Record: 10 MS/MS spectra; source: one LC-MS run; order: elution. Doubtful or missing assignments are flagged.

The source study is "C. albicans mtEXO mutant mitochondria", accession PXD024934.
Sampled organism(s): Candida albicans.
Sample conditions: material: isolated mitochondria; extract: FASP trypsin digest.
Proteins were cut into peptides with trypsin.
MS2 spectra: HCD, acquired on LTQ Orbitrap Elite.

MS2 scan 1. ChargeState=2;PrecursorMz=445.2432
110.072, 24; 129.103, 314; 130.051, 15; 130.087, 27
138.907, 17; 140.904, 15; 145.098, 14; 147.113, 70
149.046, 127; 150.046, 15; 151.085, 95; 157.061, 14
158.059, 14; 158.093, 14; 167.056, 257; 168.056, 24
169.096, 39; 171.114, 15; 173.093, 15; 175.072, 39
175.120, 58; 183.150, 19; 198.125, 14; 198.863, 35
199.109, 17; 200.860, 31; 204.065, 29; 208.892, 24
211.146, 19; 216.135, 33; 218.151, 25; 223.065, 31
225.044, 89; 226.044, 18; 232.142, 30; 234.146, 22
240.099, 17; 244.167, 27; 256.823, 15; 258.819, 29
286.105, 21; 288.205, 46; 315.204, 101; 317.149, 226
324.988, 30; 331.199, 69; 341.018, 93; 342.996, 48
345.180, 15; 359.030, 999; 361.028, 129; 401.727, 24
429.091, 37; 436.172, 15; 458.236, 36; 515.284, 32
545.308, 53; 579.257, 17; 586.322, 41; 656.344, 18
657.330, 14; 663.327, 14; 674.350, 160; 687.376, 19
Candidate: SKEQEIR, highly likely
Formula: C36H64N12O14
Backbone bonds with an ion: 5 of 6
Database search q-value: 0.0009
Species: Candida albicans
Observed mass: 888.472 Da
Peak annotations: y1 +R (175.120) | y2 +I (288.205) | y4 +QE (545.308) | y5 +E (674.350) | y6++ +K (401.727) | b2 +SK (216.135) | b3 +E (345.180) | y1-NH3 (158.093) | y5-H2O (656.344) | y5-NH3 (657.330) | b2-H2O (198.125) | b2-NH3 (199.109)

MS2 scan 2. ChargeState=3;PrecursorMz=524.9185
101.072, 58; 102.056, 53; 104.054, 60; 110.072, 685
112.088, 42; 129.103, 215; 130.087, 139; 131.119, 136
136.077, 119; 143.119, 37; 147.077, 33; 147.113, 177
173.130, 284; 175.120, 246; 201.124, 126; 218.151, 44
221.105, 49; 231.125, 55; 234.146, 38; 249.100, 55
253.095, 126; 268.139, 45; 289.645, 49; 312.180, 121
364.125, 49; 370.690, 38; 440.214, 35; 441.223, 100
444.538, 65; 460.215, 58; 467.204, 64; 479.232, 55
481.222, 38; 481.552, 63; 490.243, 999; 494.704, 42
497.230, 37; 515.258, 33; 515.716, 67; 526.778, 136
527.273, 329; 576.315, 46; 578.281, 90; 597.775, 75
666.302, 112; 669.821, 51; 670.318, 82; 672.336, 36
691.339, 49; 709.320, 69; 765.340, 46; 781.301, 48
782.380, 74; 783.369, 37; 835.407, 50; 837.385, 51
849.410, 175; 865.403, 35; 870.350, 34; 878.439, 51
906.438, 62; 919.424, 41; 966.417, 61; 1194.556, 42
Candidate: LQHDLEQMHEHR, almost certain
Formula: C65H101N23O21S
Backbone bonds with an ion: 9 of 11
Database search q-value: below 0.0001
Species: Candida albicans
Observed mass: 1571.734 Da
Peak annotations: y1 +R (175.120) | y2 +H (312.180) | y3 +E (441.223) | y4 +H (578.281) | y4++ (289.645) | y5 +M (709.320) | y6 +Q (837.385) | y7 +E (966.417) | y9 +DL (1194.556) | y9++ (597.775) | y10++ +H (666.302) | y10+++ (444.538) | imm(Q) (101.072) | imm(E) (102.056) | imm(M) (104.054) | imm(H) (110.072) | imm(R-NH3) (112.088)

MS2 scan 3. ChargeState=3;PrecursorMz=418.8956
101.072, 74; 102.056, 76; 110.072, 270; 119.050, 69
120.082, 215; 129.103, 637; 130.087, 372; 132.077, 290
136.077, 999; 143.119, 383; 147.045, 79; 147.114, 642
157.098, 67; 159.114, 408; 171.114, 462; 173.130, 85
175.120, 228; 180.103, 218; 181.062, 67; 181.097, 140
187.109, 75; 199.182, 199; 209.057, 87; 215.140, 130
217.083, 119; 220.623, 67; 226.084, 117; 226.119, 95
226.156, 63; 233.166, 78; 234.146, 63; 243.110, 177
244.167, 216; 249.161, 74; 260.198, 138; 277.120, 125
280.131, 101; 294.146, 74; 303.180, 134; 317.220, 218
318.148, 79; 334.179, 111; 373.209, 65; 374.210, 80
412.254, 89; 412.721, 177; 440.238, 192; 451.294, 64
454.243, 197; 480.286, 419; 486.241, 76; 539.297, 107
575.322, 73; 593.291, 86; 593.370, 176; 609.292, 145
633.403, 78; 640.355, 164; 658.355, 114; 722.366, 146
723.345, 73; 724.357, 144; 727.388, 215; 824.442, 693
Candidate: IGIM(+15.99)PSSIHQR, almost certain
Formula: C53H91N17O16S
Backbone bonds with an ion: 8 of 10
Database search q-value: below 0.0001
Species: Candida albicans
Observed mass: 1253.665 Da
Peak annotations: y1 +R (175.120) | y2 +Q (303.180) | y3 +H (440.238) | y3++ (220.623) | y5 +SI (640.355) | y6 +S (727.388) | y7 +P (824.442) | y7++ (412.721) | y8++ +M(+15.99) (486.241) | b2 +IG (171.114) | y8-CH4SO++ (454.243) | a2 (143.119) | internal-GIM(+15.99) (318.148) | imm(Q) (101.072) | imm(H) (110.072)

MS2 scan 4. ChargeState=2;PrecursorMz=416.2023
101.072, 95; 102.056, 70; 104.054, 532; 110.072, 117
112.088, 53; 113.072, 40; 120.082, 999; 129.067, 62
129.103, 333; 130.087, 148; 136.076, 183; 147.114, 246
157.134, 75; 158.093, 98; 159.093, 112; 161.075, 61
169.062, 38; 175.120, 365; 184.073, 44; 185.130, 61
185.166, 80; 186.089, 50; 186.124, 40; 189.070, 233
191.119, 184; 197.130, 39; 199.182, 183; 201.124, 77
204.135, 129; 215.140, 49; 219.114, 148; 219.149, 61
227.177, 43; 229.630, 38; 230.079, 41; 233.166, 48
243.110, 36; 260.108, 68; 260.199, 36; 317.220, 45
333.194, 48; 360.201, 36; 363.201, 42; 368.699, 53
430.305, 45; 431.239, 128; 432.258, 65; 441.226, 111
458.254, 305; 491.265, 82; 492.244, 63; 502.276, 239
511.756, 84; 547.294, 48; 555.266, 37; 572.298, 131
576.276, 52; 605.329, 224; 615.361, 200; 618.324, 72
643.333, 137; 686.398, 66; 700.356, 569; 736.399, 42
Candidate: MGANPWR, almost certain
Formula: C36H54N12O9S
Backbone bonds with an ion: 5 of 6
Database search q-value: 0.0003
Species: Candida albicans
Observed mass: 830.390 Da
Peak annotations: y1 +R (175.120) | y3 +PW (458.254) | y4 +N (572.298) | y5 +A (643.333) | y6 +G (700.356) | b2 +MG (189.070) | b3 +A (260.108) | y1-NH3 (158.093) | y3-NH3 (441.226) | y4-NH3 (555.266) | a2 (161.075) | internal-GAN (243.110) | imm(M) (104.054) | imm(R-NH3) (112.088) | imm(W) (159.093)

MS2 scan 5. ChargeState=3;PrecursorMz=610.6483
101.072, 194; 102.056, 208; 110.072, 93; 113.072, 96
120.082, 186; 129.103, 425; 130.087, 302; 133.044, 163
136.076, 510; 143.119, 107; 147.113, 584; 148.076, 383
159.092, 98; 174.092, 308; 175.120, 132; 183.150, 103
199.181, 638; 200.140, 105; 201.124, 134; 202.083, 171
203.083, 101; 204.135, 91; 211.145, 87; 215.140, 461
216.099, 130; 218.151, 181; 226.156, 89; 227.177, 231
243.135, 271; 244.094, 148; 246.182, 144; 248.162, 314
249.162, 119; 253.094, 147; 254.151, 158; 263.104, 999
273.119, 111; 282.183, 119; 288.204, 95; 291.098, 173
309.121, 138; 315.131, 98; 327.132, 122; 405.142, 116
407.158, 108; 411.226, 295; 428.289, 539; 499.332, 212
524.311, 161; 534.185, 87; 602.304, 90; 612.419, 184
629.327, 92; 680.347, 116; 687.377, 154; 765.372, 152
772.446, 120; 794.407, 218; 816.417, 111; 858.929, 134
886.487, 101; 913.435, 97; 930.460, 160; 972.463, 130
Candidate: LEEVTNARDELANEVK, highly likely
Formula: C76H128N22O30
Backbone bonds with an ion: 5 of 15
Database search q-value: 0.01
Species: Candida albicans
Observed mass: 1828.923 Da
Peak annotations: y1 +K (147.113) | y2 +V (246.182) | y12++ (680.347) | y14++ +EV (794.407) | y15++ +E (858.929) | b2 +LE (243.135) | y1-H2O (129.103) | y1-NH3 (130.087) | a2 (215.140) | imm(E) (102.056)

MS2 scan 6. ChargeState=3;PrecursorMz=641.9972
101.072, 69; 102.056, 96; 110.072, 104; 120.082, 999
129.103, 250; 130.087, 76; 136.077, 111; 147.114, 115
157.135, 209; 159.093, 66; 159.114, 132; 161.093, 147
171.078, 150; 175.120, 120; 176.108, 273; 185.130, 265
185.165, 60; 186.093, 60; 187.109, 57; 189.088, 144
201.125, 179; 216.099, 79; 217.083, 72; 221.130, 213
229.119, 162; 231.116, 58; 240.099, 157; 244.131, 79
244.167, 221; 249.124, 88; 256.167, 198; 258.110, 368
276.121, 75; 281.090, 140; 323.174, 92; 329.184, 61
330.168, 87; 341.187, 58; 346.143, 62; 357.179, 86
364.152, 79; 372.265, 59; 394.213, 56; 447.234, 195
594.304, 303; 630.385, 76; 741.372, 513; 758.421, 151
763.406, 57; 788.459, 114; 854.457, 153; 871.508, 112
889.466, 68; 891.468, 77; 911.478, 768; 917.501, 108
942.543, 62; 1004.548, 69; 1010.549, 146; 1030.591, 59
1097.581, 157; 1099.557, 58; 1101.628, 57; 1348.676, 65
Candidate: FTDLVNTELQDEFKPK, almost certain
Formula: C87H134N20O29
Backbone bonds with an ion: 9 of 15
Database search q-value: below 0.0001
Species: Candida albicans
Observed mass: 1922.970 Da
Peak annotations: y1 +K (147.114) | y2 +P (244.167) | y3 +K (372.265) | y6 +DEF (763.406) | y7 +Q (891.468) | y8 +L (1004.548) | y11 +NTE (1348.676) | b2 +FT (249.124) | b3 +D (364.152) | y1-H2O (129.103) | y1-NH3 (130.087) | b2-H2O (231.116) | b3-H2O (346.143) | a2 (221.130) | internal-TDL (330.168) | internal-LQD (357.179) | imm(Q) (101.072) | imm(E) (102.056) | imm(F) (120.082)

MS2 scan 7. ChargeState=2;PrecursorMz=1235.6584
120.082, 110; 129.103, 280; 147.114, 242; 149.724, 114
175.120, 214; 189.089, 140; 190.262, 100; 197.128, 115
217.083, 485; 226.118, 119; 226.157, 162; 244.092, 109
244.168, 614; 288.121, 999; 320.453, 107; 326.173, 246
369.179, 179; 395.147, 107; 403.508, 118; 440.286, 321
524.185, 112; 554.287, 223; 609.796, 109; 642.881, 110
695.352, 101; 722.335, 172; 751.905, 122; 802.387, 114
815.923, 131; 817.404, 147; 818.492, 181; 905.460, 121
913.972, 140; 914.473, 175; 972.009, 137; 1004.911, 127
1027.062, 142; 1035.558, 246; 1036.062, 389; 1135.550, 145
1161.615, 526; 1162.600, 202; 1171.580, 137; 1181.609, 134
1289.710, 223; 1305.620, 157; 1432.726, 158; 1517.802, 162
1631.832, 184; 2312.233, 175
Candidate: SEALPLDLDNIKPMDHLQPVPK, highly likely
Formula: C110H180N28O34S
Backbone bonds with an ion: 9 of 21
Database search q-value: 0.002
Species: Candida albicans
Observed mass: 2469.302 Da
Peak annotations: y1 +K (147.114) | y2 +P (244.168) | y4 +PV (440.286) | y7 +HLQ (818.492) | y10 +PMD (1161.615) | y11 +K (1289.710) | y18++ (1035.558) | b2 +SE (217.083) | b3 +A (288.121) | b11 (1181.609) | b21++ (1162.600) | y1-H2O (129.103) | y2-H2O (226.157) | a2 (189.089) | internal-PV (197.128) | internal-QP (226.118) | internal-PLD (326.173) | internal-PLDLD (554.287) | internal-PMDHLQ (722.335) | y18++ 13C (1036.062)

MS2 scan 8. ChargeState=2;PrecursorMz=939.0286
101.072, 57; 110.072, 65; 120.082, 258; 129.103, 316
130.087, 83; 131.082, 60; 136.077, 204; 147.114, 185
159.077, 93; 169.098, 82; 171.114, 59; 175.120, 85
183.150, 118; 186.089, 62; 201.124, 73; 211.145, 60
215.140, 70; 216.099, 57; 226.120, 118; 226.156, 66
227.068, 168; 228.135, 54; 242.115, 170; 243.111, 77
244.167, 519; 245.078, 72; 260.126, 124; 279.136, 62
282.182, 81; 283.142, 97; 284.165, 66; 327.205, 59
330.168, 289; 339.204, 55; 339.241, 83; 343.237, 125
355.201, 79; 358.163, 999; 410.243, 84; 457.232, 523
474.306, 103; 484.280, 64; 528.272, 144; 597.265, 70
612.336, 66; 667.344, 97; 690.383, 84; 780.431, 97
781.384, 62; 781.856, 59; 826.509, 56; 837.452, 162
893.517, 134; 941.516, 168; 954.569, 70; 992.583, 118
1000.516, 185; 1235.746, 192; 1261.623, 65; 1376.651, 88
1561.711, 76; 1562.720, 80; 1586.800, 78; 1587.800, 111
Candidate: (+42.01)-SDLVANPAIQGAELLVPK, almost certain
Formula: C84H141N21O27
Backbone bonds with an ion: 10 of 17
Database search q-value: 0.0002
Species: Candida albicans
Observed mass: 1876.043 Da
Peak annotations: y1 +K (147.114) | y2 +P (244.167) | y3 +V (343.237) | y8 (826.509) | y9 +Q (954.569) | y12 +PAI (1235.746) | b2 +(+42.01)-SD (245.078) | b3 +L (358.163) | b4 +V (457.232) | b5 +A (528.272) | y1-H2O (129.103) | y1-NH3 (130.087) | y2-H2O (226.156) | b2-H2O (227.068) | a3 (330.168) | internal-PA (169.098) | internal-VA (171.114) | internal-AN (186.089) | internal-PAI (282.182) | internal-ANP (283.142) | internal-PAIQ (410.243) | imm(Q) (101.072)
Another precursor seems to contribute: SATIFEEPLKNPIDNFYFTDVISR, charge 3, m/z 939.48; its peaks: b2 (159.077) | y1 (175.120) | b3 (260.126) | y4 (474.306) | y6 (690.383) | y7 (837.452) | y8 (1000.516) | y10 (1261.623) | y11 (1376.651) | y13 (1586.800)

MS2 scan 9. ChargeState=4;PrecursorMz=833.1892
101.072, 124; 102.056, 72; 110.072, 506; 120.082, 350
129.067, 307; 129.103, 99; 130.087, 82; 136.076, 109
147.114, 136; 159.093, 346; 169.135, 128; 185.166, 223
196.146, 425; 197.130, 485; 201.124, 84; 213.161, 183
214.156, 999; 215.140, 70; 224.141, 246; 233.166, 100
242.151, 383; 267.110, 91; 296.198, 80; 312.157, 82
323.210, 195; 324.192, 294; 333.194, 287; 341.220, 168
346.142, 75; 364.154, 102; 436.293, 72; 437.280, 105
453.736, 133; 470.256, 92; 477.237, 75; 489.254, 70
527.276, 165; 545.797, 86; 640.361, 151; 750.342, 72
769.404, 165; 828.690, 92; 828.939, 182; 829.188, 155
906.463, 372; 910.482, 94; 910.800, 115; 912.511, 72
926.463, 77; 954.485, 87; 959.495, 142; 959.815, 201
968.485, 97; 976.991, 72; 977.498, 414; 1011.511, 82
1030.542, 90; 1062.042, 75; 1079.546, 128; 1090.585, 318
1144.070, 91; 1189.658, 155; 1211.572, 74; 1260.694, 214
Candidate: QIVLFDTLIEHNSTEETVAVLAHEIGHWK, almost certain
Formula: C151H233N39O46
Backbone bonds with an ion: 16 of 28
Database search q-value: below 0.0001
Species: Candida albicans
Observed mass: 3328.728 Da
Peak annotations: y1 +K (147.114) | y2 +W (333.194) | y3 +H (470.256) | y4 +G (527.276) | y5 +I (640.361) | y6 +E (769.404) | y7 +H (906.463) | y7++ (453.736) | y8 +A (977.498) | y8++ (489.254) | y9 +L (1090.585) | y9++ (545.797) | y10 +V (1189.658) | y11 +A (1260.694) | y16++ (910.482) | y19++ +HNS (1079.546) | y20++ +E (1144.070) | b2 +QI (242.151) | b3 +V (341.220) | y1-H2O (129.103) | y1-NH3 (130.087) | b2-H2O (224.141) | b3-H2O (323.210) | b3-NH3 (324.192) | b4-H2O (436.293) | b4-NH3 (437.280) | b16-H2O++ (926.463) | b17-H2O++ (976.991) | b19-H2O++ (1062.042) | a1 (101.072) | a2 (214.156) | parent-H2O++++ (828.690) | parent-NH3++++ (828.939) | internal-IV-CO (185.166) | internal-TL-H2O (197.130) | internal-TV (201.124) | internal-IV (213.161) | internal-TL (215.140) | internal-EH (267.110) | internal-FDT-H2O (346.142) | internal-FDT (364.154) | internal-LFDT (477.237) | imm(E) (102.056) | imm(H) (110.072) | imm(F) (120.082) | imm(W) (159.093) | parent-NH3++++ 13C (829.188)

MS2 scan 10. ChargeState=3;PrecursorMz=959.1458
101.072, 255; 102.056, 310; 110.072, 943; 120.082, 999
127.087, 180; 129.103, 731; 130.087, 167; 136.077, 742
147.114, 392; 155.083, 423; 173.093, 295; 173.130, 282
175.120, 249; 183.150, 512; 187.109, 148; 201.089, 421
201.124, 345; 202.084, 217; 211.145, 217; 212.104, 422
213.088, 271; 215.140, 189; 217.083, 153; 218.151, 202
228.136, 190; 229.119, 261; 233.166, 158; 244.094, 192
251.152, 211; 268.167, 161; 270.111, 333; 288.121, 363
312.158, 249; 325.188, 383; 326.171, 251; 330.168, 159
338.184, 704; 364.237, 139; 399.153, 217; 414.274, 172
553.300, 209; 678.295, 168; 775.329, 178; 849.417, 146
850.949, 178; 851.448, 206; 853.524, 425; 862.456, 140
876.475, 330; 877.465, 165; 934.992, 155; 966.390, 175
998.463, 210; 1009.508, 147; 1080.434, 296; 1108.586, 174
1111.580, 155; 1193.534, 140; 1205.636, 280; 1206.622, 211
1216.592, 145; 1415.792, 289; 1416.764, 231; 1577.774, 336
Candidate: NSFDPDVLTDINEPIDTLTDLTAVEK, about even
Observed mass: 2874.416 Da
Peak annotations: y1 +K (147.114) | y8 (876.475) | y11 +DTL (1205.636) | y22++ (1206.622) | b2 +NS (202.084) | b7 (775.329) | y1-H2O (129.103) | y1-NH3 (130.087) | y16-H2O++ (877.465) | y17-H2O++ (934.992) | imm(E) (102.056) | imm(F) (120.082)